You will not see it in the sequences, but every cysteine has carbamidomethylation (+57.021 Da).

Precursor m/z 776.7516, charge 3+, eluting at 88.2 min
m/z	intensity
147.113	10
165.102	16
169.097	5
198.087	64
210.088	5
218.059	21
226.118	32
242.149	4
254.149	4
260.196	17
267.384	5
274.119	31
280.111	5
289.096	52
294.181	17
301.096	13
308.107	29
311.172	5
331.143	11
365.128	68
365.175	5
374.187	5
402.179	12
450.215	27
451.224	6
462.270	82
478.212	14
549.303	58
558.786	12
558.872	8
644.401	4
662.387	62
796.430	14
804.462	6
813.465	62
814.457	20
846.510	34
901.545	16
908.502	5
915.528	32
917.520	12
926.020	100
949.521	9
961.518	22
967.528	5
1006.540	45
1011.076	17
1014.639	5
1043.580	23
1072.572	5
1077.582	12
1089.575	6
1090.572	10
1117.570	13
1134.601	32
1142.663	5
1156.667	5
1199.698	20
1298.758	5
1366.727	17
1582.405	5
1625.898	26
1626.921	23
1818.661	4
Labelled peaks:
  147.113 y1 +K
  260.196 y2 +L
  644.401 y5 +LRN(+0.98)
  901.545 y8 +GTV
  1014.639 y9 +L
  1199.698 y11 +GQ
  1298.758 y12 +V
  1625.898 y15 +PET
  813.465 y15(2+)
  926.020 y17(2+) +PQ
  1011.076 y19(2+) +GL
  308.107 b2 +FC
  365.128 b3 +G
  478.212 b4 +L
  804.462 y15-H2O(2+)
  917.520 y17-NH3(2+)
  280.111 a2
  450.215 a4
  331.143 int. CGL
Proposed peptide: FCGLPQPETVGQLGTVLRN(+0.98)LK
Match confidence: 0.99
PTMs: deamidation on N19 | Calculated monoisotopic mass: 2327.2308 Da | Precursor error: +1.0 ppm | Intensity explained: 34% | Cleavages seen: 11 of 20 | From protein: Myeloperoxidase (MPO, P05164) | Observed mass: 2327.233 Da | Order taken from the database: F1-C2, P5-Q6, P7-T9, G11-Q12, G14-V16, L17-N19

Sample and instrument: Source species: Homo sapiens. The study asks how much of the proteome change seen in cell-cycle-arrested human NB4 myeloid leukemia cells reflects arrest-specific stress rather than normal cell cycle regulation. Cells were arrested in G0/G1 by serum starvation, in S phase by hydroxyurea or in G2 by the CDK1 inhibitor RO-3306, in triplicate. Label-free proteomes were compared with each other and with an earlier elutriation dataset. The sample: strain: NB4; material: cells; medium: RPMI-1640; method: label-free nanoLC-MS/MS, Q Exactive, Top10 HCD. The sample was digested using trypsin. Fragmentation | HCD.